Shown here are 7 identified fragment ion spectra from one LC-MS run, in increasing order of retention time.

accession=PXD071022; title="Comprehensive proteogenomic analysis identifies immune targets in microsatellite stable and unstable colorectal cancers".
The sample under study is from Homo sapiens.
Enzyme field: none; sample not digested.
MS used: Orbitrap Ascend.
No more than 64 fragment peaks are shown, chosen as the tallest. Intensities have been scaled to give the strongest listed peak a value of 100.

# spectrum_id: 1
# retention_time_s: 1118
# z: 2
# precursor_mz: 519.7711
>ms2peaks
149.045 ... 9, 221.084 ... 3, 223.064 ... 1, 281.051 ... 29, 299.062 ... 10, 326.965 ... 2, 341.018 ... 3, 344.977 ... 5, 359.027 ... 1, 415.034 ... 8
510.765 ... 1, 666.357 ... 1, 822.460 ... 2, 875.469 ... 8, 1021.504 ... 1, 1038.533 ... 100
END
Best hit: SERAGVRTY
Chance of being right: 0.90
Other possibilities: none
Modified residues: none | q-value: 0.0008 | Observed mass: 1037.528 Da
Marked peaks: 1038.533 is parent | 822.460 is y7 | 666.357 is y6 | 510.765 is parent-H2O^2

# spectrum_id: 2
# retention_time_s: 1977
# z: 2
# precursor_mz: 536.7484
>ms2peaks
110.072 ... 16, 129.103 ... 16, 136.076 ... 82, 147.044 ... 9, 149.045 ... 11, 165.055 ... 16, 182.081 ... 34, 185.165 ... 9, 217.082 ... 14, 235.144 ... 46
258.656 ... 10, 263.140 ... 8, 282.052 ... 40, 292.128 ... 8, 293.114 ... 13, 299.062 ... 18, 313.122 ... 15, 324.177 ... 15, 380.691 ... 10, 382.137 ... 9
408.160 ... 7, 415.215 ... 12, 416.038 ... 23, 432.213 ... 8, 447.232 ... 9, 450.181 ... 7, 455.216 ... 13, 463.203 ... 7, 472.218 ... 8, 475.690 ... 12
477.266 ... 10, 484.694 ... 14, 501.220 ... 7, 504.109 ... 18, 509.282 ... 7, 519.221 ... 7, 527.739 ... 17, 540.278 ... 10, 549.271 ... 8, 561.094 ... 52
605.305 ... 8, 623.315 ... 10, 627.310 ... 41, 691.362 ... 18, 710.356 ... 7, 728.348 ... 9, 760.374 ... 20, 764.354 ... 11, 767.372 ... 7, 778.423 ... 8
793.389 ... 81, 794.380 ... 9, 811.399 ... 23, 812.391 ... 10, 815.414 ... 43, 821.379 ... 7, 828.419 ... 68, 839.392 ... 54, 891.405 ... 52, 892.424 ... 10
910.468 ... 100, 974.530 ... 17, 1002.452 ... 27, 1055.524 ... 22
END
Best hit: DEHKLHMY
Chance of being right: 0.99
Other possibilities: none
Modified residues: none | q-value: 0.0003 | Observed mass: 1071.482 Da
Marked peaks: 136.076 is imm Y | 828.419 is y6 | 182.081 is y1 | 811.399 is y6-NH3 | 760.374 is b6 | 691.362 is y5 | 527.739 is parent-H2O^2 | 110.072 is imm H | 313.122 is y2 | 217.082 is a2 | 380.691 is b6^2 | 623.315 is b5 | 382.137 is b3 | 605.305 is b5-H2O | 450.181 is y3

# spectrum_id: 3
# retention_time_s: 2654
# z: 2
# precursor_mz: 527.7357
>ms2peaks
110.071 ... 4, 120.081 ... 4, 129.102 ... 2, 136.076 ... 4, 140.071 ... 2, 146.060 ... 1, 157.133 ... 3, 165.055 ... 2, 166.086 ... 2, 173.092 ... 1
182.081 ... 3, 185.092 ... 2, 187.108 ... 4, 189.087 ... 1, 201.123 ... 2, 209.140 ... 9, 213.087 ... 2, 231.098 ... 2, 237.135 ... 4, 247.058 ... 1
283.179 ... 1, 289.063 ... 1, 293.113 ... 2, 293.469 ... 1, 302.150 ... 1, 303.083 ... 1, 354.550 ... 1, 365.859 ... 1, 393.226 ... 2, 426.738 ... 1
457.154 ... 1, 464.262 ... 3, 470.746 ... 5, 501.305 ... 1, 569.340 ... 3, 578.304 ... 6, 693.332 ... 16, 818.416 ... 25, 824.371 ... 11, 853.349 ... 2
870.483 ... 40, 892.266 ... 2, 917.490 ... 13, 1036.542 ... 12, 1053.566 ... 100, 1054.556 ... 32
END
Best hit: ETMDNARAF
Chance of being right: 0.90
Other possibilities: none
Modified residues: none | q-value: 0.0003 | Observed mass: 1053.457 Da
Marked peaks: 693.332 is y6 | 824.371 is y7 | 578.304 is y5 | 120.081 is imm F | 464.262 is y4 | 393.226 is y3 | 166.086 is y1 | 231.098 is b2 | 213.087 is b2-H2O

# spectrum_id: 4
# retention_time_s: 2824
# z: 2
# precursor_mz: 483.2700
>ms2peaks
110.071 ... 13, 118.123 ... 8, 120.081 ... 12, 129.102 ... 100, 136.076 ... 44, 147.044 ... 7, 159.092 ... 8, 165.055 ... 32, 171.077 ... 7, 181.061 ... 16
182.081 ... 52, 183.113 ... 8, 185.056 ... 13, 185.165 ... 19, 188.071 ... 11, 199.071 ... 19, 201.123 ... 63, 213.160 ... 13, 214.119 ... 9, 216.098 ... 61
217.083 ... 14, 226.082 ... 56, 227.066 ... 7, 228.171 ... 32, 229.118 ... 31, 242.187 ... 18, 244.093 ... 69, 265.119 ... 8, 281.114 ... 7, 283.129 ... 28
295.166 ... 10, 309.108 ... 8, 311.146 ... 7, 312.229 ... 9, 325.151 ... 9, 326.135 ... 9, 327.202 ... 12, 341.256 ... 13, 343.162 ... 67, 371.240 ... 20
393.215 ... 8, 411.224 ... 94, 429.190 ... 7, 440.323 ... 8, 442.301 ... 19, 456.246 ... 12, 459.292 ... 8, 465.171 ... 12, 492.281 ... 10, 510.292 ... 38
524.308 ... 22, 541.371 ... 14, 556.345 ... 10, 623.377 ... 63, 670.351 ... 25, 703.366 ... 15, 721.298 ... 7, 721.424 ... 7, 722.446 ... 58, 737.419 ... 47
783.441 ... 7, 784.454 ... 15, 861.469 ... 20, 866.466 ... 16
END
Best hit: NEVLVKTY
Chance of being right: 0.90
Other possibilities: none
Modified residues: none | Observed mass: 964.525 Da
Marked peaks: 411.224 is y3 | 244.093 is b2 | 343.162 is b3 | 201.123 is internal EV-CO | 623.377 is y5 | 216.098 is a2 | 722.446 is y6 | 226.082 is b2-H2O | 182.081 is y1 | 136.076 is imm Y | 510.292 is y4 | 228.171 is internal VK | 229.118 is internal EV | 283.129 is y2 | 442.301 is internal LVKT | 185.165 is internal VL-CO | 784.454 is b7 | 213.160 is internal VL | 341.256 is internal LVK | 456.246 is b4 | 492.281 is y4-H2O | 326.135 is b3-NH3 | 312.229 is internal VLV | 325.151 is b3-H2O | 265.119 is y2-H2O | 440.323 is internal VLVK | 393.215 is y3-H2O | 227.066 is b2-NH3

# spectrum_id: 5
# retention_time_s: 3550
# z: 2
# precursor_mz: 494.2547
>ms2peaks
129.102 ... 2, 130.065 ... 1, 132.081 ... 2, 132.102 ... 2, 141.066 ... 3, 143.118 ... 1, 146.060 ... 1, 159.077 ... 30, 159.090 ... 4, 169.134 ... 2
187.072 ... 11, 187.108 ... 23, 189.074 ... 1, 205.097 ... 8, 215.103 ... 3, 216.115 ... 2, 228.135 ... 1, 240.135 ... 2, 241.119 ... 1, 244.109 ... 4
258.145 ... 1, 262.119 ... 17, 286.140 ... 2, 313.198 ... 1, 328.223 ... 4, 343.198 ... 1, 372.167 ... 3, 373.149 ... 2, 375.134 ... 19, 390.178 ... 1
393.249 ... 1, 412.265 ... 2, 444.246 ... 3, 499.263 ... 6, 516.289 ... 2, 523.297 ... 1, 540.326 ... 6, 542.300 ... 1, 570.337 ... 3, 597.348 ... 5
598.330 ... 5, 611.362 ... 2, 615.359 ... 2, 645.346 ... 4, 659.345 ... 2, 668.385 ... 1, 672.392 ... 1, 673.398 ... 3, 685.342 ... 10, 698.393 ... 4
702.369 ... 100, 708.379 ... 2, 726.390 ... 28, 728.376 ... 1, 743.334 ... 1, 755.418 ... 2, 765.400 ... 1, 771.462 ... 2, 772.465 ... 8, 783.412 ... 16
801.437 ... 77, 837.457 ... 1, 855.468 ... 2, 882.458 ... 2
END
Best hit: DAVGRVQGW
Chance of being right: 0.99
Other possibilities: none
Modified residues: none | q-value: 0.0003 | Observed mass: 986.495 Da
Marked peaks: 702.369 is y6 | 801.437 is y7 | 159.077 is a2 | 726.390 is b7 | 262.119 is y2 | 783.412 is b8 | 187.072 is b2 | 685.342 is y6-NH3 | 205.097 is y1 | 499.263 is b5 | 598.330 is b6 | 698.393 is a7 | 244.109 is y2-H2O | 159.090 is imm W | 645.346 is y5 | 570.337 is a6 | 372.167 is y3-H2O | 286.140 is b3 | 755.418 is a8 | 373.149 is y3-NH3 | 412.265 is internal VGRV | 708.379 is b7-H2O | 313.198 is internal VGR | 390.178 is y3 | 258.145 is a3 | 765.400 is b8-H2O | 228.135 is internal VQ

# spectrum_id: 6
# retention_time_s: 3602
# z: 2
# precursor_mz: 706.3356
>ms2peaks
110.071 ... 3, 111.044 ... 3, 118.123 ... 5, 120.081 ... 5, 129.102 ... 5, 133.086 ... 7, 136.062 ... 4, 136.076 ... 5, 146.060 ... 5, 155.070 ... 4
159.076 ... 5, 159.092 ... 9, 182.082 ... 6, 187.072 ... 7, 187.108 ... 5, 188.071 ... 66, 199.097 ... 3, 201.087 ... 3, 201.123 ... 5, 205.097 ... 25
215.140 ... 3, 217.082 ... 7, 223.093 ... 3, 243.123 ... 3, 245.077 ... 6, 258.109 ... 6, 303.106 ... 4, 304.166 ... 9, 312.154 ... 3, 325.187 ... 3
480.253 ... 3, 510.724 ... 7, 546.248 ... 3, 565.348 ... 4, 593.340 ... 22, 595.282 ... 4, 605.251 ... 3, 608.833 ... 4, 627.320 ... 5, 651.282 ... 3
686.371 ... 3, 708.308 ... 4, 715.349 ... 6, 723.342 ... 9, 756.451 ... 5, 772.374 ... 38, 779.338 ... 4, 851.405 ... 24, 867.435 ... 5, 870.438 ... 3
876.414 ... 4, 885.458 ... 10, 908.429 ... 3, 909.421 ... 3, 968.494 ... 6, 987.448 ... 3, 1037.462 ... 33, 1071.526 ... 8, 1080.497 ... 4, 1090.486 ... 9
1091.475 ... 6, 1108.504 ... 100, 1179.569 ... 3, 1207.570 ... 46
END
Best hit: DTIQHQQGEAVW
Chance of being right: 0.99
Other possibilities: none
Modified residues: none | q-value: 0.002 | Observed mass: 1410.657 Da
Marked peaks: 1108.504 is b10 | 1207.570 is b11 | 1037.462 is b9 | 205.097 is y1 | 851.405 is b7 | 159.092 is imm W | 1090.486 is b10-H2O | 723.342 is b6 | 304.166 is y2 | 510.724 is b9-NH3^2 | 217.082 is b2 | 187.072 is internal GE | 258.109 is internal GEA | 1091.475 is b10-NH3 | 159.076 is internal GE-CO | 595.282 is b5 | 110.071 is imm H | 908.429 is b8 | 312.154 is b3-H2O | 546.248 is b10-NH3^2 | 1179.569 is a11 | 215.140 is internal TI | 201.087 is internal EA | 480.253 is internal TIQH

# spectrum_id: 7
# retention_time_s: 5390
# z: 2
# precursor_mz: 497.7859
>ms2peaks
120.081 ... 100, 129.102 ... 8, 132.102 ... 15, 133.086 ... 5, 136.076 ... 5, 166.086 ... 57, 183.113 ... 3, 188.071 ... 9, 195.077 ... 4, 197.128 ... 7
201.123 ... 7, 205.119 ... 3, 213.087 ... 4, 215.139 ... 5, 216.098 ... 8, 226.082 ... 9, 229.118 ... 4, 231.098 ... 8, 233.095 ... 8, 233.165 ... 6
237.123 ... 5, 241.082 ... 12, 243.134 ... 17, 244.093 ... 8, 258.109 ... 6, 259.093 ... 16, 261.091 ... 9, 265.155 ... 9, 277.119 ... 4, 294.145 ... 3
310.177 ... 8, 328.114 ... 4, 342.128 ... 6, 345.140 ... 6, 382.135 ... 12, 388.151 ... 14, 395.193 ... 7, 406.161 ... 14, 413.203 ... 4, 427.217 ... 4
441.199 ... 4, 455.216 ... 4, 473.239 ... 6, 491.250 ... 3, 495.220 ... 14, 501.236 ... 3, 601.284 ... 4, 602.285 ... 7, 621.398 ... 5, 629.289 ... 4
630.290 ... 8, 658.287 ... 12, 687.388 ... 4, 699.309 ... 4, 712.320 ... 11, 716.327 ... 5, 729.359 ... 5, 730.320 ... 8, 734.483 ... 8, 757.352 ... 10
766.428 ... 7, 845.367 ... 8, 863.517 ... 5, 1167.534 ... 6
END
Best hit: MELVLVKY
Chance of being right: 0.90
Other possibilities: none
Modified residues: none | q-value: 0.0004 | Observed mass: 993.557 Da
Marked peaks: 261.091 is b2 | 233.095 is a2 | 734.483 is y6 | 310.177 is y2 | 473.239 is b4 | 863.517 is y7 | 621.398 is y5 | 136.076 is imm Y